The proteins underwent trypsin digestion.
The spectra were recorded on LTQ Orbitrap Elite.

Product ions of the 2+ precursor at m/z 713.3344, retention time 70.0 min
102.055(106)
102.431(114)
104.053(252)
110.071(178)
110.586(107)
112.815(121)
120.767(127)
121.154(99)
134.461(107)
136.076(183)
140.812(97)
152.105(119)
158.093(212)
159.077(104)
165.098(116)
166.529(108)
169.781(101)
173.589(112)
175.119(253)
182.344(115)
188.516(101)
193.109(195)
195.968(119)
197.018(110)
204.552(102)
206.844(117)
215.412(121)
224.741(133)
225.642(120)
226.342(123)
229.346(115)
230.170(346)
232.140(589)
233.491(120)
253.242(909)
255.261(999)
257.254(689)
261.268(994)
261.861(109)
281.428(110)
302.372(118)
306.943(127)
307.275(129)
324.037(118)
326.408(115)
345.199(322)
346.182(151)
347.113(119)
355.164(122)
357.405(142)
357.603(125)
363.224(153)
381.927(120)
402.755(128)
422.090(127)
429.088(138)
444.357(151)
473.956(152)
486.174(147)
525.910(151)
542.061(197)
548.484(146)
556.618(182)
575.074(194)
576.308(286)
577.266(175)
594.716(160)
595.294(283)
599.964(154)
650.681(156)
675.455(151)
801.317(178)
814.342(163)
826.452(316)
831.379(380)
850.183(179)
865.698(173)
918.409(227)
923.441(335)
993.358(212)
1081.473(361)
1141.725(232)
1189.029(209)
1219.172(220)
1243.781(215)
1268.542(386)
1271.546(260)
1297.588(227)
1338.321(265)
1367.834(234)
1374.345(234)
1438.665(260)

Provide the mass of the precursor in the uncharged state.
1424.654 Da, the result of (m/z minus 1.00728) times 2.

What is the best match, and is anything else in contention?
1. [+229.1629]-DYSPVC[+57.0215]GADGR 98%

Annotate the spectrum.
* 232.14 = y(2)
* 831.38 = y(8)
* 1081.47 = y(10)
* 230.17 = whole tag
* 345.20 = b(1)
* 595.29 = b(3)
* 175.12 = y(1)
* 918.41 = y(9)
* 158.09 = y(1)-NH3
* 136.08 = imm(Y)

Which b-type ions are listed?
b1 and b3.